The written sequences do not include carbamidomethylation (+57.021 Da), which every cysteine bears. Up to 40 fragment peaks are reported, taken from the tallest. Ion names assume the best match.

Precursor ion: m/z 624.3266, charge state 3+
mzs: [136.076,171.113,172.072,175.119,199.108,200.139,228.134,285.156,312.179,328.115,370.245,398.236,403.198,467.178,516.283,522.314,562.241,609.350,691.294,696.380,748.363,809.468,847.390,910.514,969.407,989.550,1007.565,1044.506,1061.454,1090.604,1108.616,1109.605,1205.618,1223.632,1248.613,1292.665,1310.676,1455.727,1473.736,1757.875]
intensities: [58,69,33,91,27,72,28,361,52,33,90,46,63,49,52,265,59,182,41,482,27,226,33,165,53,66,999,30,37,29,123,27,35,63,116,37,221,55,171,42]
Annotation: {"175.12": "y1 +R", "312.18": "y2 +H", "522.31": "y4 +PI", "609.35": "y5 +S", "696.38": "y6 +S", "809.47": "y7 +L", "910.51": "y8 +T", "1007.57": "y9 +P", "1108.62": "y10 +T", "1223.63": "y11 +D", "1310.68": "y12 +S", "1473.74": "y13 +Y", "1757.88": "y16 +GNL", "171.11": "b2 +LG", "285.16": "b3 +N", "398.24": "b4 +L", "989.55": "y9-H2O", "1090.60": "y10-H2O", "1205.62": "y11-H2O", "1292.67": "y12-H2O", "1455.73": "y13-H2O", "847.39": "b8-NH3", "1044.51": "b10-H2O", "370.25": "a4", "172.07": "GN internal", "199.11": "TP internal", "200.14": "NL-CO internal", "228.13": "NL internal", "467.18": "YSDT internal", "136.08": "imm Y"}
Best hit: LGNLYSDTPTLSSPIHR (99%)
Modifications: none | Matched intensity: 89% | Backbone bonds with an ion: 15 of 16 | From protein: Anillin-like isoform X1 (LOC113494262, A0A7E5VJE7) | Location: 202-218 | Species: Trichoplusia ni | Neutral mass: 1869.958 Da

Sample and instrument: The study covers Spodoptera frugiperda and Trichoplusia ni. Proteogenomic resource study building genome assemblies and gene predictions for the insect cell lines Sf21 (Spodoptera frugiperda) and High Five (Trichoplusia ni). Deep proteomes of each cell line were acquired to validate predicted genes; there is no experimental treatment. Sample details: strain: High Five; material: cells; extract: tryptic peptides, high pH reversed-phase prefractionated; method: MaxQuant Andromeda peak list, HCD FTMS. Digest: trypsin. Multiply charged fragments may be listed at their singly charged m/z, since the data were charge-deconvoluted.